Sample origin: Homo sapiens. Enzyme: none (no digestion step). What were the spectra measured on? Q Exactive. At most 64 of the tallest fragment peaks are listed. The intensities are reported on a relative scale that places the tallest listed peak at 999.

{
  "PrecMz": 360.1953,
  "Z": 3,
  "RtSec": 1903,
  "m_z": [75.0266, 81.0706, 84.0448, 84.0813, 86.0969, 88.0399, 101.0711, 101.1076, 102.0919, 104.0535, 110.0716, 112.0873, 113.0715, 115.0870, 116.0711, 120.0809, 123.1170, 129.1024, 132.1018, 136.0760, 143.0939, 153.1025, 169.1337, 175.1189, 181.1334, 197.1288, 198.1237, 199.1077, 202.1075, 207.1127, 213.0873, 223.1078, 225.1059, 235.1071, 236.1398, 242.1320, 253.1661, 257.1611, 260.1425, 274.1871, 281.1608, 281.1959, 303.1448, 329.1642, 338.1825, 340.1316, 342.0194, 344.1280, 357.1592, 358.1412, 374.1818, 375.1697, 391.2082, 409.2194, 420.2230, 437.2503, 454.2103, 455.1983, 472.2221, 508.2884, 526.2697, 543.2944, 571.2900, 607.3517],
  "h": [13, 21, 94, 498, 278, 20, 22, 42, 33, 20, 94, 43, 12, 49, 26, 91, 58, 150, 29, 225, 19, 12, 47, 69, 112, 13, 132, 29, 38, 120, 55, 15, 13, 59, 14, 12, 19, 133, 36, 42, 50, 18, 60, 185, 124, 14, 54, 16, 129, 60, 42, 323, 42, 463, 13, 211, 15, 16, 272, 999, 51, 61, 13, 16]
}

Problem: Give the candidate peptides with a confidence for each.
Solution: KMDPVAYRV
Conf.: 0.99

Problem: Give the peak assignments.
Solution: y2+ at 274.1871 | y3+ at 437.2503 | y4+ at 508.2884 | y5+ at 607.3517 | b2+ at 260.1425 | b3+ at 375.1697 | b4+ at 472.2221 | b5+ at 571.2900 | y2-NH3+ at 257.1611 | y3-NH3+ at 420.2230 | b2-H2O+ at 242.1320 | b3-H2O+ at 357.1592 | b3-NH3+ at 358.1412 | b4-H2O+ at 454.2103 | b4-NH3+ at 455.1983 | a1+ at 101.1076 | a5+ at 543.2944 | int. PV-CO at 169.1337 | int. PV at 197.1288 | int. AY-CO at 207.1127 | int. DP at 213.0873 | int. AY at 235.1071 | int. MDP at 344.1280 | int. AYR at 391.2082 | imm(K-NH3) at 84.0813 | imm(D) at 88.0399 | imm(M) at 104.0535 | imm(R-NH3) at 112.0873 | imm(Y) at 136.0760